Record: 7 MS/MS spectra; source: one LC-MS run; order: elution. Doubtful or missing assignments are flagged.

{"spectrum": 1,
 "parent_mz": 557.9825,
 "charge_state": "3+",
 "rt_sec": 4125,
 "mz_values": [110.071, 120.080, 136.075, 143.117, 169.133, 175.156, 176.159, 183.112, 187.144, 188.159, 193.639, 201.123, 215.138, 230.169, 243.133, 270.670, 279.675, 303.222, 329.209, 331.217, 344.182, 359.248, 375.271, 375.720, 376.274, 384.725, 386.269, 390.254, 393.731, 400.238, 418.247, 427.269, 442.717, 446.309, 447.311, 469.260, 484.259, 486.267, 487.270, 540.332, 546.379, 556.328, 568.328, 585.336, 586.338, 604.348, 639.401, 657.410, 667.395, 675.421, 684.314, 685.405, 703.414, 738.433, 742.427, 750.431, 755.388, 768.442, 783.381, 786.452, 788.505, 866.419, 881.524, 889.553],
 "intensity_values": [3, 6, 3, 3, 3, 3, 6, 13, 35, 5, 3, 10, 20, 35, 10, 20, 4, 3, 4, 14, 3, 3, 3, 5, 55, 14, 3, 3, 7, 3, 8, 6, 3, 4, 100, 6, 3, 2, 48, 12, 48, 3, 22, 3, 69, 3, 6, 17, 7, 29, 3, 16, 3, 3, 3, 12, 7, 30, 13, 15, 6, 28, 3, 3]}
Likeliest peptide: (+229.16)-TSS(+79.97)VVTLEVAK(+229.16) - 0.98
Stretches of unproven order: S3-V4
Peak identities:
- y1, 376.274
- y2, 447.311
- y3, 546.379
- y4, 675.421
- y5, 788.505
- y6, 889.553
- b1, 331.217
- b2, 418.247
- b4, 684.314
- b5, 783.381
- y1-NH3, 359.248
- y4-H2O, 657.410
- y4-H2O(2+), 329.209
- b2-H2O, 400.238
- b3-H3PO4, 487.270
- b4-H3PO4, 586.338
- b5-H3PO4, 685.405
- b6-H3PO4, 786.452
- b6-H2O, 866.419
- a1, 303.222
- a2, 390.254
- a5, 755.388
- int. VT-H2O, 183.112
- int. TL-CO, 187.144
- int. VT, 201.123
- int. TL, 215.138
- int. LE, 243.133
- int. TLE, 344.182
- whole tag, 230.169

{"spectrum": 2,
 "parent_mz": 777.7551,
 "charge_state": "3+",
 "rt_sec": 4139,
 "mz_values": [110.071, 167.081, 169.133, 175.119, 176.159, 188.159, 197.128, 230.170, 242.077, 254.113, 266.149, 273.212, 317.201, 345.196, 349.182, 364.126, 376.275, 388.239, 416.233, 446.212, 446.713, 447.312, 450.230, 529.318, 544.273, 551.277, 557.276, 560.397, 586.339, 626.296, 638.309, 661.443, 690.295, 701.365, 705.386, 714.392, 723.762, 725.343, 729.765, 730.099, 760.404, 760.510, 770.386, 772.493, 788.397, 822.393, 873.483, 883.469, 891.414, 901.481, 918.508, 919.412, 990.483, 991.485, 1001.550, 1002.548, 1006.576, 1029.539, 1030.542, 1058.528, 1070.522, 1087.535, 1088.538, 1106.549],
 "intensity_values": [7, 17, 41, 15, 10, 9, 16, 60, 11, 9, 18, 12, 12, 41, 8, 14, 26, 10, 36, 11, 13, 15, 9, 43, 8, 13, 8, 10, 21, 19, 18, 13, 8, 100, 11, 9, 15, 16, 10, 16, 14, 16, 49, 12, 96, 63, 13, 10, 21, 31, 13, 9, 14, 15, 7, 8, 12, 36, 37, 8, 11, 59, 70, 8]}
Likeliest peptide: (+229.16)-DM(+15.99)ES(+79.97)PTK(+229.16)LDVTLAK(+229.16) - 0.90
Stretches of unproven order: M2-S4, P5-D9
Peak identities:
- y1, 376.275
- y2, 447.312
- y3, 560.397
- y4, 661.443
- y5, 760.510
- y10(2+), 772.493
- b1, 345.196
- b3-CH4SO, 557.276
- b4-H3PO4, 690.295
- a1, 317.201
- whole tag, 230.170

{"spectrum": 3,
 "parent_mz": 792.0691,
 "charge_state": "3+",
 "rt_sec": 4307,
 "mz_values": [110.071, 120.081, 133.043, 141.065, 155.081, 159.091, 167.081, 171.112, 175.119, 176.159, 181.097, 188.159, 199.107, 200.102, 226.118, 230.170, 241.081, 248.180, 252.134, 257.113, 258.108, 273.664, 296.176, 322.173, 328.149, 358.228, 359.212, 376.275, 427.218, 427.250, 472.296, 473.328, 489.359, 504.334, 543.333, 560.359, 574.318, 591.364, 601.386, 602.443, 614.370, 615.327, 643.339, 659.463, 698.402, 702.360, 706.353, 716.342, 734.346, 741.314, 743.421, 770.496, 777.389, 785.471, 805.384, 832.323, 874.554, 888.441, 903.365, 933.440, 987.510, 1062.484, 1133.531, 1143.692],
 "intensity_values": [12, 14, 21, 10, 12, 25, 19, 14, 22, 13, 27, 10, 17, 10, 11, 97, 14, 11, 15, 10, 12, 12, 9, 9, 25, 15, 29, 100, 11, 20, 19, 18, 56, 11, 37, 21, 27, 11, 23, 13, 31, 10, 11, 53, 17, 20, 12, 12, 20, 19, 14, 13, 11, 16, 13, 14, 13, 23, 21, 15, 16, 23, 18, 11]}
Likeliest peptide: (+229.16)-QS(+79.97)FC(+57.02)AQEAPTASQGLLK(+229.16) - 0.99
Stretches of unproven order: S2-C4, Q6-A8, P9-A11, S12-Q13
Peak identities:
- y1, 376.275
- y2, 489.359
- y3, 602.443
- y4, 659.463
- y6, 874.554
- y9, 1143.692
- b1, 358.228
- b4, 832.323
- b5, 903.365
- y5-NH3, 770.496
- b2-H3PO4, 427.250
- b3-H3PO4, 574.318
- b4-H3PO4, 734.346
- b5-H3PO4, 805.384
- b6-H3PO4, 933.440
- b7-H3PO4, 1062.484
- b8-H3PO4, 1133.531
- imm F, 120.081
- imm C(cam), 133.043
- whole tag, 230.170

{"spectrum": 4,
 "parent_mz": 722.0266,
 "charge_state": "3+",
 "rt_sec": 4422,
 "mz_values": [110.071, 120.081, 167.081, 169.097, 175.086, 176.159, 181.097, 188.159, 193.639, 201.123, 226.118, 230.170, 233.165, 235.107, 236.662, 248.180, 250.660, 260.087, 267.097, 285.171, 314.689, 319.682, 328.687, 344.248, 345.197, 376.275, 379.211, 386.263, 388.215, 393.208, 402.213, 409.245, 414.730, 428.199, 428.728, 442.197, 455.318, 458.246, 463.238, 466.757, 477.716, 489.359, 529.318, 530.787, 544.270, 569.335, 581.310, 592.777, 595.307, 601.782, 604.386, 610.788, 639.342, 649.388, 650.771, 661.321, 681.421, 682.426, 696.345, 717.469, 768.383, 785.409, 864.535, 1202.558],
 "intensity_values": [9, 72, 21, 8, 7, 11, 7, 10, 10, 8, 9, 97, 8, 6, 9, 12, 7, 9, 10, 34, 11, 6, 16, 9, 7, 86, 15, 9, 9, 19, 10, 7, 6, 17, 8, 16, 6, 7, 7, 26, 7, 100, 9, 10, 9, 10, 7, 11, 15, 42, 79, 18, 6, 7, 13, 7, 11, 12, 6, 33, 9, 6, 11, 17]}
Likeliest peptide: (+229.16)-RNS(+79.97)SEASSGDFLDLK(+229.16) - 0.95
Stretches of unproven order: S3-E5, S7-D10
Peak identities:
- y1, 376.275
- y2, 489.359
- y3, 604.386
- y4, 717.469
- y5, 864.535
- b1(2+), 193.639
- b2(2+), 250.660
- b5(2+), 442.197
- b6(2+), 477.716
- b10(2+), 650.771
- b3-H3PO4, 569.335
- b3-H3PO4(2+), 285.171
- b4-H3PO4(2+), 328.687
- b5-H3PO4, 785.409
- b5-H3PO4(2+), 393.208
- b6-H3PO4(2+), 428.728
- b9-H3PO4(2+), 544.270
- b10-H3PO4, 1202.558
- b10-H3PO4(2+), 601.782
- int. SGD, 260.087
- imm F, 120.081
- whole tag, 230.170

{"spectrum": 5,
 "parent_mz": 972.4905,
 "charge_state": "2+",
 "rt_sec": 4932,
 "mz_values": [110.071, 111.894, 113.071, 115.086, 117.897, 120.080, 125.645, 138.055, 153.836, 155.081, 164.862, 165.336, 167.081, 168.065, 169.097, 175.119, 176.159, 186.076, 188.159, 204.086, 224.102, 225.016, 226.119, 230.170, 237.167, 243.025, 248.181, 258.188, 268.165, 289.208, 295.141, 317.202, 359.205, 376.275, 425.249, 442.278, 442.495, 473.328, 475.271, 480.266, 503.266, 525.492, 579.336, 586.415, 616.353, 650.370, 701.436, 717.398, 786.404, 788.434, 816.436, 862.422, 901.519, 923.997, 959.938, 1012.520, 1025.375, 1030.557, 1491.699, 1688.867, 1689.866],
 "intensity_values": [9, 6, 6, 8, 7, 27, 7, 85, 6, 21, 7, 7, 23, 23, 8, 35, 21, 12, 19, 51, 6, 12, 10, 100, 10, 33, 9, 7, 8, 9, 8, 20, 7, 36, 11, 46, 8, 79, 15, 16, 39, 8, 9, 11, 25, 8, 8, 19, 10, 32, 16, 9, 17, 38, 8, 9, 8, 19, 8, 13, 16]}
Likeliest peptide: (+229.16)-SGELTALEFSAS(+79.97)PGLR - 0.80; else (+229.16)-SGELTALEFS(+79.97)ASPGLR - 0.20
Too few site-determining ions to place the modification firmly.
Peak identities, taking the likeliest candidate:
- y1, 175.119
- y4, 442.278
- b1, 317.202
- b3, 503.266
- b4, 616.353
- b5, 717.398
- b6, 788.434
- b7, 901.519
- b8, 1030.557
- y4-NH3, 425.249
- y8-H3PO4, 816.436
- a1, 289.208
- a3, 475.271
- int. PGL, 268.165
- imm F, 120.080
- whole tag, 230.170

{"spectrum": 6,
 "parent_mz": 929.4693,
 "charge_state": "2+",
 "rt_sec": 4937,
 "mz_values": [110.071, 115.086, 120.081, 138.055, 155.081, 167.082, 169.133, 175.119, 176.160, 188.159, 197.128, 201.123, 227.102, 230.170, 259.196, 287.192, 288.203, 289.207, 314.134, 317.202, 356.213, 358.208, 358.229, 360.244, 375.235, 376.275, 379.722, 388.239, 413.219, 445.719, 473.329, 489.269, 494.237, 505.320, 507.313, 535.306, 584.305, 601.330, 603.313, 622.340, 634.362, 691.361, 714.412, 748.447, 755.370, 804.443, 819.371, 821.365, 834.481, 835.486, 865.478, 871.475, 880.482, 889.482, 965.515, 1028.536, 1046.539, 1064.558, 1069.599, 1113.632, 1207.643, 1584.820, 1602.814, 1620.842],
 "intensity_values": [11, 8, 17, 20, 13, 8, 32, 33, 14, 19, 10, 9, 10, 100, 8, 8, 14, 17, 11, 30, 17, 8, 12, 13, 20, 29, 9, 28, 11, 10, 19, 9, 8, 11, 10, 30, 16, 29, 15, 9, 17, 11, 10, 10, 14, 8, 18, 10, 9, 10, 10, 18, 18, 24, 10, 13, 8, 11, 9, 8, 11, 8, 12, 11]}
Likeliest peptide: (+229.16)-SAFSS(+79.97)LQNIPESLR - 0.98
Stretches of unproven order: L6-N8, P10-E11
Peak identities:
- y1, 175.119
- y2, 288.203
- y3, 375.235
- y5, 601.330
- y6, 714.412
- y9, 1069.599
- b1, 317.202
- b2, 388.239
- b3, 535.306
- b4, 622.340
- y3-NH3, 358.208
- y5-NH3, 584.305
- b5-H3PO4, 691.361
- b6-H3PO4, 804.443
- b8-H3PO4, 1046.539
- a1, 289.207
- a2, 360.244
- a3, 507.313
- p-H3PO4(2+), 880.482
- int. PES, 314.134
- imm F, 120.081
- whole tag, 230.170

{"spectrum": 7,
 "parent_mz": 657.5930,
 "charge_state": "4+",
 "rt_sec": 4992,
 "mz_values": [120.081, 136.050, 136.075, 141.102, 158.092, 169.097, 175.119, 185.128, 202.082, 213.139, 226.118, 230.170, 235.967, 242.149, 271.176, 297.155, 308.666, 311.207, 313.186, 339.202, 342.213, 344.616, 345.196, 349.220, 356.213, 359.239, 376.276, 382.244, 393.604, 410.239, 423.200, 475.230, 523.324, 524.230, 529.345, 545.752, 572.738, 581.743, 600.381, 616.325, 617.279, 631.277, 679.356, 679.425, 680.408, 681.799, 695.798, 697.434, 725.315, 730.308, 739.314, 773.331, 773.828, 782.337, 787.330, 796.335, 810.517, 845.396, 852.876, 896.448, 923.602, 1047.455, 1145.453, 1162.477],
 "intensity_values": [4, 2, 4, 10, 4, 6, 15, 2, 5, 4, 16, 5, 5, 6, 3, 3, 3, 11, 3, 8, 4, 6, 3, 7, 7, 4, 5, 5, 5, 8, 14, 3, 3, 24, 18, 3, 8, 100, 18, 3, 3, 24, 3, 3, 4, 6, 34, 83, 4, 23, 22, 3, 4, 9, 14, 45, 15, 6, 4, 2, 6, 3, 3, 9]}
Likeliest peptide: (+229.16)-DRDNDSDDVESNLLLPAGIALR - 0.99
Stretches of unproven order: R2-D3, N4-D5, S6-D7, G18-I19, A20-L21
Peak identities:
- y1, 175.119
- y3, 359.239
- y5, 529.345
- y6, 600.381
- y7, 697.434
- y7(2+), 349.220
- y8, 810.517
- y9, 923.602
- b1, 345.196
- b3, 616.325
- b3(2+), 308.666
- b5, 845.396
- b5(2+), 423.200
- b7, 1047.455
- b7(2+), 524.230
- b8, 1162.477
- b8(2+), 581.743
- b9(2+), 631.277
- b10(2+), 695.798
- b11(2+), 739.314
- b12(2+), 796.335
- b13(2+), 852.876
- y1-NH3, 158.092
- y2-NH3, 271.176
- y3-NH3, 342.213
- y7-NH3, 680.408
- b2-H2O(2+), 242.149
- b8-NH3, 1145.453
- b8-H2O(2+), 572.738
- b11-H2O(2+), 730.308
- b12-H2O(2+), 787.330
- int. PA-CO, 141.102
- int. PA, 169.097
- int. IA, 185.128
- int. SN, 202.082
- int. PAG, 226.118
- int. AGIA, 313.186
- int. LPAG, 339.202
- int. PAGIA, 410.239
- int. PAGIAL, 523.324
- whole tag, 230.170

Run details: The sample comes from Homo sapiens. Tryptic phosphopeptides enriched by Fe(III)-IMAC, TMT 10-plex labeled, mixed, high pH C18 fractionated; nano LC-MS/MS on Q Exactive, MS2-based TMT quantitation. The sample: material: biliary tract cancer cells; strain: KKU-213; time: 30 min; extract: Fe(III)-IMAC phosphopeptide enrichment. The peptides come from proteins digested with trypsin. The mass spectrometer used for acquisition was Q Exactive.